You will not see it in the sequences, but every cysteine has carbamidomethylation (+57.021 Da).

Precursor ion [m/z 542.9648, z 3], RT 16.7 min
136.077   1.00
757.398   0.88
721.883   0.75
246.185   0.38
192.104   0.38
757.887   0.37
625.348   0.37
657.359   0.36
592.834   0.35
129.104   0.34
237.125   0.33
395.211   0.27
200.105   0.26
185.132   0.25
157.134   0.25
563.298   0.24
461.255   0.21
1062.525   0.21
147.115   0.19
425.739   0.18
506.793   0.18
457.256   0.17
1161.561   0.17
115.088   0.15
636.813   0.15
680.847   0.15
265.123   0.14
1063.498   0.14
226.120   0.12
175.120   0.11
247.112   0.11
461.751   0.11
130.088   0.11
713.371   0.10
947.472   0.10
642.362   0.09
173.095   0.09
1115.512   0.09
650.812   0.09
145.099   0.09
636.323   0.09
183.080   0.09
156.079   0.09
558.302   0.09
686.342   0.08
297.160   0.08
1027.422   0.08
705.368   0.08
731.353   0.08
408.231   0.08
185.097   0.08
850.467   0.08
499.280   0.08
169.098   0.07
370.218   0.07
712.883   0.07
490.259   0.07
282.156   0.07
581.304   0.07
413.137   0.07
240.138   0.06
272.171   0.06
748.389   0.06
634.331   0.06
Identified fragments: 175.120: y1 +R | 461.255: y5 | 558.302: y6 +P | 457.256: y9++ +AQR | 506.793: y10++ +V | 592.834: y12++ +TA | 657.359: y13++ +E | 721.883: y14++ +E | 757.398: y15++ +A | 185.132: b2 +IA | 712.883: y14-H2O++ | 713.371: y14-NH3++ | 748.389: y15-H2O++ | 157.134: a2
Best hit: IAEETAVAQRPGGATR (very strong)
Modified residues: none | Elemental formula: C67H115N23O24 | Mass error: +14.8 ppm | Protein: Golgin subfamily A member 1 (GOLGA1, Q92805) | Species: Homo sapiens | Neutral mass: 1625.873 Da

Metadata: Sample organism: Homo sapiens. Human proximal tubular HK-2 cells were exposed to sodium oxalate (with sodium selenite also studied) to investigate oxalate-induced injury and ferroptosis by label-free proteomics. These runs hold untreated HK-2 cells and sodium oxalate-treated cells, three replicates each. The sample was digested using trypsin. The peptide ions were fragmented by HCD; the mass spectrometer was Q Exactive.